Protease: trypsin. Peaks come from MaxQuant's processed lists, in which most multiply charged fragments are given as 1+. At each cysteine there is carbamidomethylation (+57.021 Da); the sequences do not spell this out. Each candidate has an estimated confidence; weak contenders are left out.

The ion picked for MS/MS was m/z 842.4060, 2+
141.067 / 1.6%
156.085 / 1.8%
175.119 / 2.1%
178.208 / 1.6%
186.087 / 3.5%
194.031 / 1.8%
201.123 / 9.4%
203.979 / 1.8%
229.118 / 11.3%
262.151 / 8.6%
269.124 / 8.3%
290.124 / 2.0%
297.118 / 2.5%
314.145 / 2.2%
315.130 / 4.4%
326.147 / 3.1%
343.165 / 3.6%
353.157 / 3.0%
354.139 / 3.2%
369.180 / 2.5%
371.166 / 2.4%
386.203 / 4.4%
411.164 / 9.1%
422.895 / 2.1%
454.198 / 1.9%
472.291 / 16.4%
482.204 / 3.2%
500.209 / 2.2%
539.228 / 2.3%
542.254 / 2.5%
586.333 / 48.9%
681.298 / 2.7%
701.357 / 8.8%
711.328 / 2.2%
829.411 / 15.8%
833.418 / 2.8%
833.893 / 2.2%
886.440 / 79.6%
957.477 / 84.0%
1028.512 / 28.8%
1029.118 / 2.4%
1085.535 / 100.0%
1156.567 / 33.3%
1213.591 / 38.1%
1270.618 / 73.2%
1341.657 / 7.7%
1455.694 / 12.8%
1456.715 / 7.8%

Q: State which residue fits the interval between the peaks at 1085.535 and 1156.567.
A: That is a gap of 71.032, so it matches alanine (A) (residue mass 71.037).

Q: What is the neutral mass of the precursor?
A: 1682.797 Da = 2 × (m/z − 1.00728).

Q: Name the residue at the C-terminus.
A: R (arginine).

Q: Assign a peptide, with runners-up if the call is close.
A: VEGGAGGAGAAGGADNPISR [99%]

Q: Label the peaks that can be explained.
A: y1 at 175.119, internal-GGA at 186.087, a2 at 201.123, b2 at 229.118, y2 at 262.151, internal-EGGA at 315.130, b4 at 343.165, y4 at 472.291, y5 at 586.333, y6 at 701.357, y8 at 829.411, prec-NH3++ at 833.893, y9 at 886.440, y10 at 957.477, y11 at 1028.512, y12 at 1085.535, y13 at 1156.567, y14 at 1213.591, y15 at 1270.618, y16 at 1341.657, y18 at 1455.694